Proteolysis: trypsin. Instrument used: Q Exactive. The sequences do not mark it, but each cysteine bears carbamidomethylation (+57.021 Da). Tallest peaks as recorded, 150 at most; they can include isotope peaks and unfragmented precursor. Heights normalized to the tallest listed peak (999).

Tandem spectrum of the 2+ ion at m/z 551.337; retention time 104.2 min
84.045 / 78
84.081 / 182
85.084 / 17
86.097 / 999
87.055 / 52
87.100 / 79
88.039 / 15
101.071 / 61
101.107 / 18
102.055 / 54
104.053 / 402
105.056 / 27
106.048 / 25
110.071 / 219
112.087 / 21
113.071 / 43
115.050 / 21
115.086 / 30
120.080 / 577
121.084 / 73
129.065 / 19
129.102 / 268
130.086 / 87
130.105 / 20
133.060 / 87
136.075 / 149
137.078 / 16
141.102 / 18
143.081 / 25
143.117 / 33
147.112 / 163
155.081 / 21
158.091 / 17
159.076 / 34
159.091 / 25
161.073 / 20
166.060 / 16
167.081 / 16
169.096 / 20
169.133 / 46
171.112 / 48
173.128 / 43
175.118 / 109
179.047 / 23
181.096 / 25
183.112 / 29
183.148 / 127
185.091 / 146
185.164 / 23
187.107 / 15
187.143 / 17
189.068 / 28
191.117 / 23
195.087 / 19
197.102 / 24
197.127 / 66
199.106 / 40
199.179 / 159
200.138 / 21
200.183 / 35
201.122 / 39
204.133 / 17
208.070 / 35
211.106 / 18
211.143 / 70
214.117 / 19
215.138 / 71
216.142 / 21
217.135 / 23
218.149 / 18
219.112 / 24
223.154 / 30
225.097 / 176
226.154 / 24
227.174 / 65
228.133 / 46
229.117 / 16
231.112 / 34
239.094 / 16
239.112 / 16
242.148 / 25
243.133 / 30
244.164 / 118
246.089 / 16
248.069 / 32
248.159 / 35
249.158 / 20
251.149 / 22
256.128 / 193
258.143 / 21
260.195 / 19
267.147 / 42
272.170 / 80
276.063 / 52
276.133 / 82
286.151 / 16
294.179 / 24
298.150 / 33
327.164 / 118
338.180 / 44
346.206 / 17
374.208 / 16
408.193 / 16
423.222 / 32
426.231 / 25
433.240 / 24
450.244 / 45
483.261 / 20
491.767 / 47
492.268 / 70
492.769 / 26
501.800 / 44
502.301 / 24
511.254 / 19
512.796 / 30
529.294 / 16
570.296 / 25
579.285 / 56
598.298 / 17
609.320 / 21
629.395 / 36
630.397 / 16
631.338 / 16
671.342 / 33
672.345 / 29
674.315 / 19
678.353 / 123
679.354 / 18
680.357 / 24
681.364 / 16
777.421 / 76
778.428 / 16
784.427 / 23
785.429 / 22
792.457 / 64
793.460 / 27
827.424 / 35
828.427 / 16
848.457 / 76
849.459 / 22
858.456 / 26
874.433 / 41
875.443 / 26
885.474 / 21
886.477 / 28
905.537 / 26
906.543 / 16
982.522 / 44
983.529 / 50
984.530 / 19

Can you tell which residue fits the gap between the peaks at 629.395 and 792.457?
Delta = 163.062; match: tyrosine (Y) (residue mass 163.063).

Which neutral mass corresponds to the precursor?
Subtract 1.00728 from the m/z and multiply the result by 2: 1100.659 Da.

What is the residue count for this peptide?
Peptide length = 10 residues.

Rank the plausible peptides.
VPLYGLLQAK
ID confidence: 0.99

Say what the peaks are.
84.045 imm(Q-17) | 84.081 imm(K-17) | 85.084 imm(K-17) iso1 | 86.097 imm(L/I) | 87.100 imm(L/I) iso1 | 101.071 imm(Q) | 101.107 imm(K) | 129.102 y1-18 | 130.086 y1-17 | 130.105 y1-18 iso1 | 136.075 imm(Y) | 137.078 imm(Y) iso1 | 147.112 y1 | 169.133 a2 | 197.127 b2 | 200.138 y2-18 | 201.122 y2-17 | 218.149 y2 | 346.206 y3 | 374.208 internal PLY | 501.800 y9^2+ | 502.301 y9^2+ iso1 | 629.395 y6 | 630.397 y6 iso1 | 792.457 y7 | 793.460 y7 iso1 | 905.537 y8 | 906.543 y8 iso1